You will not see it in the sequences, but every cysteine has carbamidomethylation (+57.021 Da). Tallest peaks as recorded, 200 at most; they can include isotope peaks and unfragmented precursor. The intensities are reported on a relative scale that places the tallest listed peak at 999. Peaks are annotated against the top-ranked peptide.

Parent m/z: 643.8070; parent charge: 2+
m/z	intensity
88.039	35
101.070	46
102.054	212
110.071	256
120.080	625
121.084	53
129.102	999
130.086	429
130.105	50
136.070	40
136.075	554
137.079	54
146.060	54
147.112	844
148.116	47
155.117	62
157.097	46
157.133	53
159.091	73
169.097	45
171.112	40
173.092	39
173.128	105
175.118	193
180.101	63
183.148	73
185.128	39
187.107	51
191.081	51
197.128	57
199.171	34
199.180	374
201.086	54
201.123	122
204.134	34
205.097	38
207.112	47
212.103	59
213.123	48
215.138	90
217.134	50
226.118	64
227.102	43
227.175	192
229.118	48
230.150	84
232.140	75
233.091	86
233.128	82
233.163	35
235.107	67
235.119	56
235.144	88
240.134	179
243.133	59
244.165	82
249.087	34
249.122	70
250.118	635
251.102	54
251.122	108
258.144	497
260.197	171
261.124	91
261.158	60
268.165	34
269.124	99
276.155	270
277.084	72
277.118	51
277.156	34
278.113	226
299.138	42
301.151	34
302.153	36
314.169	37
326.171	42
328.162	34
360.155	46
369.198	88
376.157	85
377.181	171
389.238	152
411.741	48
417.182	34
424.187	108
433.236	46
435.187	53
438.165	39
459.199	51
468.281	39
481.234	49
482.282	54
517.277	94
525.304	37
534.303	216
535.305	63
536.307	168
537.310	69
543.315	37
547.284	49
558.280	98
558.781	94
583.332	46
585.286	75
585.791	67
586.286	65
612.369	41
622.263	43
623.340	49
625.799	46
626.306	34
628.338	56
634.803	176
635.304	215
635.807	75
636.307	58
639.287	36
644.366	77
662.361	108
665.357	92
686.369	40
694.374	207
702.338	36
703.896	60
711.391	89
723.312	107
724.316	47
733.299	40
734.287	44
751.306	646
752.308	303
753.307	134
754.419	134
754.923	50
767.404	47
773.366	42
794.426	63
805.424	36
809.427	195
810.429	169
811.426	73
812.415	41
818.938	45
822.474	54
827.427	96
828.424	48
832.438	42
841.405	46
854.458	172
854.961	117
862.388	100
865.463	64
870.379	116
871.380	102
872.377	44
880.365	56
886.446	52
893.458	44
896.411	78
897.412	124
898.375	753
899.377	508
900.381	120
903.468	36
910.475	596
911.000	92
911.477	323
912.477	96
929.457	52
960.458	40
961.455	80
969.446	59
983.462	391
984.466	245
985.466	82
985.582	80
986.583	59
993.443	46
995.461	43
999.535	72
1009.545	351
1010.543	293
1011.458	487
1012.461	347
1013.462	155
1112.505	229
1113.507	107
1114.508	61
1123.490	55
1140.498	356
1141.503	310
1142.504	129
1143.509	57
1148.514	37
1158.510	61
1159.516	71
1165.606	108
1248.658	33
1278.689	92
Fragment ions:
102.054	E immonium
120.080	F immonium
121.084	F immonium iso1
129.102	y1-H2O
130.086	y1-NH3
130.105	y1-H2O iso1
136.075	Y immonium
137.079	Y immonium iso1
147.112	y1
148.116	y1 iso1
258.144	y2-H2O
276.155	y2
277.156	y2 iso1
376.157	b5++
389.238	y3
459.199	b3
536.307	y4
537.310	y4 iso1
622.263	b4
634.803	parent-H2O++
635.304	parent-H2O++ iso1
635.807	parent-H2O++ iso2
636.307	parent-H2O++ iso3
723.312	a5
724.316	a5 iso1
733.299	b5-H2O
751.306	b5
752.308	b5 iso1
753.307	b5 iso2
870.379	a6
871.380	a6 iso1
872.377	a6 iso2
880.365	b6-H2O
898.375	b6
899.377	b6 iso1
900.381	b6 iso2
983.462	a7
984.466	a7 iso1
985.466	a7 iso2
993.443	b7-H2O
1011.458	b7
1012.461	b7 iso1
1013.462	b7 iso2
1112.505	a8
1113.507	a8 iso1
1114.508	a8 iso2
1140.498	b8
1141.503	b8 iso1
1142.504	b8 iso2
1143.509	b8 iso3
Peptide call: (+26)-ERM(ox)YEFLEK
Match confidence: very low
Precursor neutral mass: 1285.599 Da

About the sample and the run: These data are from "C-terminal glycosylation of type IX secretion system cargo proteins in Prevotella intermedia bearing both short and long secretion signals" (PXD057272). Sample origin: Prevotella intermedia ATCC 25611 = DSM 20706. Sample conditions: strain: ATCC 25611; medium: brain-heart infusion and tryptic soy broth with hemin, vitamin K and cysteine; time: 24 h growth. Digestion protease: trypsin. Acquired on Orbitrap Fusion Lumos.